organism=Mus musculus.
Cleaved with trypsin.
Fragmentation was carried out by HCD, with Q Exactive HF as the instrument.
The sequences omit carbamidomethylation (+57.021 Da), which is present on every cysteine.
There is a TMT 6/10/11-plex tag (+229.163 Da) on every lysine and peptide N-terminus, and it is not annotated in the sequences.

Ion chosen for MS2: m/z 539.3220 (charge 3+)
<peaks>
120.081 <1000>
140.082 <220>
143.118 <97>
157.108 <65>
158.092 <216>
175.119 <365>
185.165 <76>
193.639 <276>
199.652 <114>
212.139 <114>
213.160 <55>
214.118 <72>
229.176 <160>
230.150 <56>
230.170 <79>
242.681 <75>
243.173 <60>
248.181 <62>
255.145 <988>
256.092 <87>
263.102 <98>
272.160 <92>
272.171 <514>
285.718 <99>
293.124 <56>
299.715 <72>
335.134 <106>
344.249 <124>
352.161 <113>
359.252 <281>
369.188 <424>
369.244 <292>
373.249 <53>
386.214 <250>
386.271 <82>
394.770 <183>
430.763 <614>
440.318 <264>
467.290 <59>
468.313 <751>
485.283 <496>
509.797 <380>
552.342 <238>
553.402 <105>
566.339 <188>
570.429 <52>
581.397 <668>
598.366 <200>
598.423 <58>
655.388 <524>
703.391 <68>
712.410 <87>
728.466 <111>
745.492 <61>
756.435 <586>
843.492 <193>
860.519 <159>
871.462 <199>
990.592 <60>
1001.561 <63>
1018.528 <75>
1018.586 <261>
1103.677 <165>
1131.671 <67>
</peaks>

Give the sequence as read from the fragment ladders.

In neutral form, the 3+ precursor at m/z 539.3220 has a mass of 1614.944 Da.

y series | from C-terminus | start H2O + H+ (19.018):
y1 175.119: +156.101 = R
y2 272.171: +97.052 = P
y3 386.214: +114.043 = N
y4 485.283: +99.069 = V
y5 598.366: +113.083 = L/I
y6 655.388: +57.022 = G
y7 756.435: +101.047 = T
y8 871.462: +115.027 = D
y9 1018.528: +147.066 = F
MH+ - last y ion: 597.42 = a stretch that the mass alone does not identify

b series | from N-terminus | start H+ (1.007):
b1 386.271: +385.264 = R with the terminal +229.16
b3 598.423: +212.152 = a gap consistent with L/I + V
b4 745.492: +147.069 = F
b5 860.519: +115.027 = D
b7 1018.586: +158.067 = a gap consistent with A + S, or G + T
b8 1131.671: +113.085 = L/I

Putting the steps together: R<212.152>FDTGLVNPR. This is not a full sequence. Leu and Ile weigh the same, so both are written L.

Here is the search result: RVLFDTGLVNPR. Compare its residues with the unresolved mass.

212.152 = VL (calculated 212.152)
Whole peptide: calculated 1614.941 Da, measured 1614.944.

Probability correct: 0.99
Matched peaks: 120.081 [imm F], 255.145 [y2-NH3], 468.313 [b2-NH3], 581.397 [b3-NH3], 430.763 [b5++], 756.435 [y7], 655.388 [y6], 272.171 [y2], 485.283 [y4], 369.188 [y3-NH3], 509.797 [b7++], 175.119 [y1], 193.639 [b1++], 1018.586 [b7], 386.214 [y3], 158.092 [y1-NH3], 598.366 [y5], 871.462 [y8], 843.492 [b5-NH3], 566.339 [b8++], 1103.677 [a8], 860.519 [b5], 728.466 [b4-NH3], 263.102 [int. FD], 272.160 [int. TGL], 712.410 [b11-H2O++], 386.271 [b1], 230.170 [whole tag], 185.165 [int. VL-CO], 1018.528 [y9], 214.118 [int. VN], 299.715 [b3++], 1131.671 [b8], 157.108 [y1-H2O], 1001.561 [b7-NH3], 745.492 [b4], 243.173 [b2++], 990.592 [a7], 598.423 [b3], 213.160 [int. VL], 373.249 [b4++], 570.429 [a3]